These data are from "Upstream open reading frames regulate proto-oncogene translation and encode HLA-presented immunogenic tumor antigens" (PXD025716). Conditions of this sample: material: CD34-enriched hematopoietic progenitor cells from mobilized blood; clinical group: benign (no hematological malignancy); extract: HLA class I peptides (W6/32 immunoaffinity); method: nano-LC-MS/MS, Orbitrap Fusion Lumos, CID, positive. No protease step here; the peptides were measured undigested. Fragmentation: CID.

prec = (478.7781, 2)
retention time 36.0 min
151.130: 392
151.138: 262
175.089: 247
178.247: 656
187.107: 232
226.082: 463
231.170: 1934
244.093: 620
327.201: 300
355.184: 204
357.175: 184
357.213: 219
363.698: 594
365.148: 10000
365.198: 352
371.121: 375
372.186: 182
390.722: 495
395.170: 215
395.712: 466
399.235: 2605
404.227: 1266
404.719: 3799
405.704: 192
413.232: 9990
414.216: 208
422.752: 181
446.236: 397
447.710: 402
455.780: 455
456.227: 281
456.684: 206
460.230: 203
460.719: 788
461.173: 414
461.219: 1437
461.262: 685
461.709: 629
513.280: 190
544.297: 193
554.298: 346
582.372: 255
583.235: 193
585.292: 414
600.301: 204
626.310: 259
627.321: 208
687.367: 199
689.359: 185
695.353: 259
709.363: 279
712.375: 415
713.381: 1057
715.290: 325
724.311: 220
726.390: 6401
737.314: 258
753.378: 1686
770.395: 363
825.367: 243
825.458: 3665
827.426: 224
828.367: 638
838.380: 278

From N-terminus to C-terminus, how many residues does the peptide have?
The peptide has 9 residues.

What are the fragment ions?
231.170 -> y2 +VL, 687.367 -> y7, 513.280 -> b4, 627.321 -> b6 +GG, 726.390 -> b7 +V, 363.698 -> b7(2+), 825.458 -> b8 +V, 413.232 -> b8(2+), 709.363 -> b7-NH3, 355.184 -> b7-NH3(2+), 404.227 -> b8-H2O(2+), 404.719 -> b8-NH3(2+), 244.093 -> internal DQ

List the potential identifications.
LRDQGGVVL (0.99)

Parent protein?
Bromodomain-containing protein 1 (BRD1, O95696), residues 655 to 663.